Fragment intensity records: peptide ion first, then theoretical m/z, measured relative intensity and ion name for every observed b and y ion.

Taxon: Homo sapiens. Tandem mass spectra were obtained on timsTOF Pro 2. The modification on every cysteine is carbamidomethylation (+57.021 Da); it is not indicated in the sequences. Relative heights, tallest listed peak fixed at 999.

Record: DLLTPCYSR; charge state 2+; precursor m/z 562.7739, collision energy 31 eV
• 229.118;443 [b2]
• 342.202;536 [b3]
• 425.214;381 [y3]
• 443.250;216 [b4]
• 585.245;247 [y4]
• 682.298;999 [y5]
• 783.345;443 [y6]
• 896.429;113 [y7]

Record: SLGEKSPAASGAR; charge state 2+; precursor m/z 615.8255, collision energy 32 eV
• 390.210;490 [y4]
• 602.314;196 [b6]
• 629.337;960 [y7]
• 716.369;764 [y8]
• 844.464;999 [y9]

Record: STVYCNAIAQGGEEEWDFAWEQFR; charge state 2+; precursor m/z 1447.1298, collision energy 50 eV
• 322.187;437 [y2]
• 450.246;262 [y3]
• 579.289;262 [y4]
• 725.292;462 [b6]
• 765.368;425 [y5]
• 836.405;999 [y6]
• 909.413;250 [b8]
• 980.451;175 [b9]
• 1108.509;612 [b10]
• 1222.552;300 [b12]
• 1284.580;337 [y9]
• 1542.665;325 [y11]
• 1609.680;125 [b15]

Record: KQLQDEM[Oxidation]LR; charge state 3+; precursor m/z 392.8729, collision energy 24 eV
• 288.203;855 [y2]
• 370.245;999 [b3]
• 435.238;650 [y3]
• 498.303;662 [b4]
• 564.281;433 [y4]
• 613.330;566 [b5]
• 679.308;313 [y5]
• 742.373;120 [b6]

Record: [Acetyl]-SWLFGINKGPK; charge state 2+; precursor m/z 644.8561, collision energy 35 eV
• 244.166;162 [y2]
• 301.187;120 [y3]
• 316.129;628 [b2]
• 429.213;214 [b3]
• 429.282;125 [y4]
• 543.325;125 [y5]
• 576.282;52 [b4]
• 656.409;230 [y6]
• 713.430;962 [y7]
• 860.499;999 [y8]
• 973.583;214 [y9]
• 1045.547;131 [b9]

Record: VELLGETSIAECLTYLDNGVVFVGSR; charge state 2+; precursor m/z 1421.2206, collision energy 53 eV
• 319.172;999 [y3]
• 565.309;718 [y5]
• 664.378;155 [y6]
• 820.468;141 [y8]
• 1013.551;816 [b10]
• 1162.621;577 [y11]
• 1325.685;310 [y12]

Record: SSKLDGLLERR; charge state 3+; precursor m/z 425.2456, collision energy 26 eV
• 331.220;54 [y2]
• 372.230;457 [y6^2+]
• 429.743;532 [y7^2+]
• 460.263;285 [y3]
• 486.285;999 [y8^2+]
• 531.277;150 [b5]
• 550.333;226 [y9^2+]
• 573.347;54 [y4]
• 593.849;107 [y10^2+]
• 686.431;64 [y5]
• 743.452;252 [y6]

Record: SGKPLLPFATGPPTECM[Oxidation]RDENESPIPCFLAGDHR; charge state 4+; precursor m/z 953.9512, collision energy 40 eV
• 273.156;760 [b3]
• 312.178;591 [y2]
• 420.753;352 [b8^2+]
• 484.226;169 [y4]
• 535.306;830 [b11^2+]
• 536.753;295 [y9^2+]
• 555.263;310 [y5]
• 596.377;633 [b6]
• 668.347;999 [y6]
• 815.416;478 [y7]
• 900.937;281 [b17^2+]
• 911.535;492 [b9]
• 975.447;155 [y8]
• 1036.501;310 [b19^2+]
• 1072.499;408 [y9]
• 1185.583;338 [y10]
• 1266.081;872 [b23^2+]
• 1371.149;169 [b25^2+]
• 1372.597;141 [y23^2+]
• 1401.107;324 [y24^2+]
• 1451.631;436 [y25^2+]

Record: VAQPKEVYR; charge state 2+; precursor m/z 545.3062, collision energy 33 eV
• 171.113;167 [b2]
• 299.171;249 [b3]
• 338.182;228 [y2]
• 396.224;371 [b4]
• 437.251;228 [y3]
• 566.293;285 [y4]
• 653.362;147 [b6]
• 694.388;347 [y5]
• 791.441;999 [y6]
• 919.500;253 [y7]
• 990.537;175 [y8]

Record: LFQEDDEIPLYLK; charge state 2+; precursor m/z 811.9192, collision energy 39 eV
• 260.197;52 [y2]
• 261.160;166 [b2]
• 389.218;310 [b3]
• 423.260;223 [y3]
• 518.261;295 [b4]
• 536.344;331 [y4]
• 633.288;223 [b5]
• 633.397;999 [y5]
• 746.481;114 [y6]
• 748.315;109 [b6]
• 875.524;248 [y7]
• 877.357;150 [b7]
• 990.441;228 [b8]
• 990.551;197 [y8]
• 1105.578;290 [y9]
• 1234.620;212 [y10]
• 1362.679;233 [y11]